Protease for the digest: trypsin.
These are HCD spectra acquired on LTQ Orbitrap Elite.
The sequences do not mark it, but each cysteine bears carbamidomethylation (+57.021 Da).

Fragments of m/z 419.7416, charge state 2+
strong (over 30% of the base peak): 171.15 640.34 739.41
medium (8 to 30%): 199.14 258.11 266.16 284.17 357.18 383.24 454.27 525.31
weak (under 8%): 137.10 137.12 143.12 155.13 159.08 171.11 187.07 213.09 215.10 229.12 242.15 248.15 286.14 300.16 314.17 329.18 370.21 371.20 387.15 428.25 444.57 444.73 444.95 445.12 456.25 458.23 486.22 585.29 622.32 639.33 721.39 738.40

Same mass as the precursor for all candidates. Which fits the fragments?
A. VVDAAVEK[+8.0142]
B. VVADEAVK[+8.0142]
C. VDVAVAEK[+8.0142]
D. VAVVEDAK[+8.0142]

A
Matching b and y ions: 11 for A, 7 for B, 8 for C and 4 for D.

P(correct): 99%
Ion assignments:
640.34	y_6
171.15	a_2
739.41	y_7
258.11	internal-DAA
199.14	b_2
357.18	internal-VDAA
284.17	y_2
525.31	y_5
383.24	y_3
266.16	y_2-H2O
454.27	y_4
155.13	y_1
187.07	internal-DA
456.25	b_5
314.17	b_3
622.32	y_6-H2O
286.14	internal-VDA
137.12	y_1-H2O
215.10	internal-VD
229.12	internal-VE
300.16	internal-AVE
242.15	internal-AAV
171.11	internal-AV
428.25	a_5
159.08	internal-DA-CO
143.12	internal-AV-CO
370.21	y_7++
371.20	internal-AAVE